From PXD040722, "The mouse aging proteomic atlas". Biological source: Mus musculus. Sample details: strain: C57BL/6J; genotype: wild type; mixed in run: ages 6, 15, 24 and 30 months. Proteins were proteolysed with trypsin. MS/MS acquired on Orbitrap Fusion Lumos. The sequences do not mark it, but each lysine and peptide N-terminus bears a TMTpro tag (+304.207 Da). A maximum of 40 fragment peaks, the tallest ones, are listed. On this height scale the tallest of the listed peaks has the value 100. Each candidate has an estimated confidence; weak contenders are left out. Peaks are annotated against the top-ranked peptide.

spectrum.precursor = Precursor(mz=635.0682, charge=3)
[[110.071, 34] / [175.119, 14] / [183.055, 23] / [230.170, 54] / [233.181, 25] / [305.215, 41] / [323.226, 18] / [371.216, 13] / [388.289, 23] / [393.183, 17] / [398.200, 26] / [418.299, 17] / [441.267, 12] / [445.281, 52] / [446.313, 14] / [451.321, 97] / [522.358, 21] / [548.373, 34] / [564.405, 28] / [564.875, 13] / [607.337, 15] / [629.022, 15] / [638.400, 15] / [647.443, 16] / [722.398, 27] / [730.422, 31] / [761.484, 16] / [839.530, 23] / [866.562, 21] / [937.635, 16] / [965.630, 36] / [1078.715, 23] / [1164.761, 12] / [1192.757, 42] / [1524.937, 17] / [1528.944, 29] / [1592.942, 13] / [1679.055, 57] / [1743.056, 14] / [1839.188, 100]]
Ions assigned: {"451.321": "y1 +K", "564.405": "y2 +L", "866.562": "b2 +KE", "965.630": "b3 +V", "1078.715": "b4 +L", "1192.757": "b5 +N", "647.443": "y3-CH4SO", "761.484": "y4-CH4SO", "937.635": "a3", "1164.761": "a5", "305.215": "intact tag"}
Likeliest peptide: KEVLNM[Oxidation]LK
How sure: near certain, 99%
Alternative assignments: none
Matched intensity: 31% | Bonds covered: 6 of 7 | From protein: Golgi apparatus protein 1 (Glg1, Q61543) | Organism: Mus musculus | Observed mass: 1902.183 Da